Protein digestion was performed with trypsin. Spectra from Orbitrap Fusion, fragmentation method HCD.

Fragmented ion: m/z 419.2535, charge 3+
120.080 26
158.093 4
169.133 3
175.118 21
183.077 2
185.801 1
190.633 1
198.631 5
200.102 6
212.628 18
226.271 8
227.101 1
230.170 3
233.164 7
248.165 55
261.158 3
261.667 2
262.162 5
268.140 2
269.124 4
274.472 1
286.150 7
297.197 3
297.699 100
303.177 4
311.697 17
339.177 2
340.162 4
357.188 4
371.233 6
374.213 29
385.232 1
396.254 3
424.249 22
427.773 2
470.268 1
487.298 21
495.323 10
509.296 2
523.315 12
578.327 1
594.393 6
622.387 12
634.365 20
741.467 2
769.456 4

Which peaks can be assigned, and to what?
175.12 y1 +R, 303.18 y2 +Q, 374.21 y3 +A, 487.30 y4 +I, 634.37 y5 +F, 424.25 b1 +[TMT6plex]-H[Carbamidomethyl], 212.63 b1++, 523.32 b2 +V, 262.16 b2++, 622.39 b3 +V, 311.70 b3++, 769.46 b4 +F, 385.23 b4++, 158.09 y1-NH3, 286.15 y2-NH3, 357.19 y3-NH3, 470.27 y4-NH3, 396.25 a1, 495.32 a2, 594.39 a3, 200.10 int(AQ), 233.16 int(FI-CO), 261.16 int(FI), 120.08 immonium F, 230.17 intact tag

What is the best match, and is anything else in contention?
[TMT6plex]-H[Carbamidomethyl]VVFIAQR [0.90]